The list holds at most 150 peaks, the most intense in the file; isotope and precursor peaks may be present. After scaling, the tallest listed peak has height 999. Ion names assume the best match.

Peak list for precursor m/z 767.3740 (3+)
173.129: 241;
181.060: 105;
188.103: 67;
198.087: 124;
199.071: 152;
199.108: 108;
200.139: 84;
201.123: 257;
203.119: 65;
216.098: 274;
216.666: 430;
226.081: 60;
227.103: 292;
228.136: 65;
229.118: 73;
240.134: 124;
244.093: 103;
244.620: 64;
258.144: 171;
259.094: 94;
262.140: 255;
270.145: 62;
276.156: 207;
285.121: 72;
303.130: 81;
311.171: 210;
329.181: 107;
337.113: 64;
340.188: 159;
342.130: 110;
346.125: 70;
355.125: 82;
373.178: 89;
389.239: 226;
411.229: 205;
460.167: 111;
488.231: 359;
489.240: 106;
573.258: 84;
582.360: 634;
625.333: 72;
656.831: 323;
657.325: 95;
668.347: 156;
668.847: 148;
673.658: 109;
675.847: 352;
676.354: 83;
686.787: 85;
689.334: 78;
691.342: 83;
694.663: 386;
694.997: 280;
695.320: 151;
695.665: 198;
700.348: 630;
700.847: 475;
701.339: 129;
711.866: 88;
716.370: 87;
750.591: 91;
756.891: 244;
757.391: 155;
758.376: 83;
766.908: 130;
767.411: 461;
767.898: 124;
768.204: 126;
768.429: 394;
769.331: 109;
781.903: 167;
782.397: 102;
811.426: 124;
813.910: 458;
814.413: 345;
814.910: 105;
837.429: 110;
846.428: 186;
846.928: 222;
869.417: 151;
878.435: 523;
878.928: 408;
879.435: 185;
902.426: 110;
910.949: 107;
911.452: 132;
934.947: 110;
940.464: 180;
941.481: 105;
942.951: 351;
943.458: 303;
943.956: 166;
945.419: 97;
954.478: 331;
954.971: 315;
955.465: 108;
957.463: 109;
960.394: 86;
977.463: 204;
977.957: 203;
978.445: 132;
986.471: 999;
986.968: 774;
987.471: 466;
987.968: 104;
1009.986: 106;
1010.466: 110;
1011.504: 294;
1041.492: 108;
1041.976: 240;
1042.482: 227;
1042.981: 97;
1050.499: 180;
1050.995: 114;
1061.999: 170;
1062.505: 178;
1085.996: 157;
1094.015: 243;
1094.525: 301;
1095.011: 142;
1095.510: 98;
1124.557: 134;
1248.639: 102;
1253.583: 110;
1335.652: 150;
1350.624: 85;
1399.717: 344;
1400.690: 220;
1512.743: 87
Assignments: 276.16 -> y2+ +EK; 389.24 -> y3+ +L; 656.83 -> y11++; 700.35 -> y12++ +S; 756.89 -> y13++ +I; 813.91 -> y14++ +N; 878.44 -> y15++ +E; 942.95 -> y16++ +E; 986.47 -> y17++ +S; 1050.50 -> y18++ +Q; 1094.02 -> y19++ +S; 201.12 -> b2+ +LS; 329.18 -> b3+ +Q; 258.14 -> y2-H2O+; 668.35 -> y12-CH4SO++; 691.34 -> y12-H2O++; 846.43 -> y15-CH4SO++; 910.95 -> y16-CH4SO++; 977.46 -> y17-H2O++; 1041.49 -> y18-H2O++; 311.17 -> b3-H2O+; 173.13 -> a2+; 285.12 -> internal SQS-H2O; 303.13 -> internal SQS; 346.13 -> internal SEE; 460.17 -> internal SEEN; 668.85 -> y12-CH4SO++ M+1; 700.85 -> y12++ M+1; 757.39 -> y13++ M+1; 814.41 -> y14++ M+1; 814.91 -> y14++ M+2; 846.93 -> y15-CH4SO++ M+1; 911.45 -> y16-CH4SO++ M+1; 943.46 -> y16++ M+1; 943.96 -> y16++ M+2; 977.96 -> y17-H2O++ M+1; 986.97 -> y17++ M+1; 987.47 -> y17++ M+2; 987.97 -> y17++ M+3; 1051.00 -> y18++ M+1; 1094.53 -> y19++ M+1
Proposed sequence: LSQSEENISGM(ox)TSFREVLEK
How sure: 0.99
Chemical formula: C96H158N26O37S; Monoisotopic mass: 2299.1002 Da; Error: -0.0 ppm; Intensity explained: 43%; Bond coverage: 11 of 19; Source protein: E3 ubiquitin-protein ligase MYCBP2 (Mycbp2, Q7TPH6); Protein's organism: Mus musculus

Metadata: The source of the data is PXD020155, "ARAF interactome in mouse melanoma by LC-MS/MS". Species sampled: Mus musculus. Sample details: strain: NRAS-mutated mouse melanoma cells; material: cultured melanoma cells; medium: HAM F-12 with 10% fetal bovine serum; extract: anti-ARAF immunoprecipitation, on-bead tryptic digest. Protease used: trypsin. The mass spectrometer used was Q Exactive HF-X, with HCD as the fragmentation method.